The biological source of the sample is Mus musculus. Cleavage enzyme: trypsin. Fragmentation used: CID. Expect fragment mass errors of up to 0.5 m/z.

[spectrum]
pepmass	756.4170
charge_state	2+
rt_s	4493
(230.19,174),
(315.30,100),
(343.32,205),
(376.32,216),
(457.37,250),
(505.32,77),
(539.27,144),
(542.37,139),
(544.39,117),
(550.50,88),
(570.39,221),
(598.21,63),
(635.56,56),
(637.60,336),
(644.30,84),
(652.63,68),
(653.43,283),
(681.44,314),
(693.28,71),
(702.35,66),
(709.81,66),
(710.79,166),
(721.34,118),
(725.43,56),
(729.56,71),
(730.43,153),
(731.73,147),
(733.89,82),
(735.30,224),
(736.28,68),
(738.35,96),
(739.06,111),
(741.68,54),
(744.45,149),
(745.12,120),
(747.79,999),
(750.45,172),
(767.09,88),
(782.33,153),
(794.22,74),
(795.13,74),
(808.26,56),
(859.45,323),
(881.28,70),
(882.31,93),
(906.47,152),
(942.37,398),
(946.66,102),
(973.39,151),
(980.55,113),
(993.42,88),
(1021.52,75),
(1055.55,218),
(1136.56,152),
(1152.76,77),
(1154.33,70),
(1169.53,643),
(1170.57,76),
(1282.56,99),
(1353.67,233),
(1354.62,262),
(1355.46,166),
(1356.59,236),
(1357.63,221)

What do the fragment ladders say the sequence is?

Given a precursor m/z of 756.4170 and a charge of 2+, the neutral mass equals 1510.819 Da.

The y series goes from the C-terminus, and its starting value is water plus a proton (19.018):
y1 376.32: +357.30 = K(+229.16)
y2 539.27: +162.95 = Y
y3 653.43: +114.16 = N
y4 782.33: +128.90 = E
y5 942.37: +160.04 = C(+57.02)
y6 1055.55: +113.18 = L/I
y7 1169.53: +113.98 = N
Last y ion to MH+: 342.30 = L/I with the terminal +229.16

b ladder as read from the N-terminus, with a proton (1.007) as the base:
b1 343.32: +342.31 = L/I with the terminal +229.16
b2 457.37: +114.05 = N
b3 570.39: +113.02 = L/I
b4 730.43: +160.04 = C(+57.02)
b5 859.45: +129.02 = E
b6 973.39: +113.94 = N
b7 1136.56: +163.17 = Y
From the final b ion to the whole peptide (MH+ minus water): 357.26 = K(+229.16)

The matched peptide reads (tmt)-INIC(cam)ENYK(tmt) and has a calculated mass of 1510.822 Da. The steps do not tell L from I, so the letters chosen there are not shown by the ladders.

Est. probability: 99%
Assignments: 747.79: parent-H2O++, 1169.53: y7, 942.37: y5, 859.45: b5, 653.43: y3, 457.37: b2, 570.39: b3, 1055.55: y6, 376.32: y1, 343.32: b1, 730.43: b4, 782.33: y4, 1136.56: b7, 973.39: b6, 539.27: y2, 542.37: a3, 315.30: a1, 1170.57: y7 isotope, 702.35: a4